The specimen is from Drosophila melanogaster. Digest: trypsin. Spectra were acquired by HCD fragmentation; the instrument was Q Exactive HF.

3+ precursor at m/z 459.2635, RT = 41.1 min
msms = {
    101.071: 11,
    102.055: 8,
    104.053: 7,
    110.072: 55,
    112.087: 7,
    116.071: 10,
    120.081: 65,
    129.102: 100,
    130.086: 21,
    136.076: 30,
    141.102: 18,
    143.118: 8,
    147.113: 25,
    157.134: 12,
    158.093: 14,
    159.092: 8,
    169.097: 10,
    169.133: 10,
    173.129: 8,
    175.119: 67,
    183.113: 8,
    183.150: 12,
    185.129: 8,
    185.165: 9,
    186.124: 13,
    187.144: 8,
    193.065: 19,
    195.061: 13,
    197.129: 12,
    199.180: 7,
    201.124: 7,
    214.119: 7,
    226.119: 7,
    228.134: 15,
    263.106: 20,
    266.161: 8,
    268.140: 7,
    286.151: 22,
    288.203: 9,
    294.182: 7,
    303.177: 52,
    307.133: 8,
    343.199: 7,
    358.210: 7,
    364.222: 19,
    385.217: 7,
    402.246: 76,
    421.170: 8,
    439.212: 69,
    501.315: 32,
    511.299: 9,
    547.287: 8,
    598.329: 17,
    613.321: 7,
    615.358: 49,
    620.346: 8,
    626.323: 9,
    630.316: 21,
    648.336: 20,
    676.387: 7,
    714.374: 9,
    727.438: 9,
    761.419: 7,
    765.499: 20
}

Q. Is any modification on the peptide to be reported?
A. No.

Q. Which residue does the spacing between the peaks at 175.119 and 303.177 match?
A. The match is glutamine (Q): gap 128.058, residue mass 128.059.

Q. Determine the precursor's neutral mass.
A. With 1.00728 as the proton mass, (m/z − 1.00728) × 3 = 1374.769 Da.

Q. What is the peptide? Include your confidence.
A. KVDFGTLNVVQR
Reliability: firm, 99%

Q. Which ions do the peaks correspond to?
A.
101.07 Q immonium
112.09 R-17 immonium
120.08 F immonium
158.09 y1-17
175.12 y1
286.15 y2-17
303.18 y2
343.20 b3
385.22 y3-17
402.25 y3
421.17 int. DFGT
501.32 y4
547.29 b5
598.33 y5-17
615.36 y5
648.34 b6
761.42 b7

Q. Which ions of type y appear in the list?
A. y1, y2, y3, y4 and y5.

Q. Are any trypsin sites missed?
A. n = 1; after K1.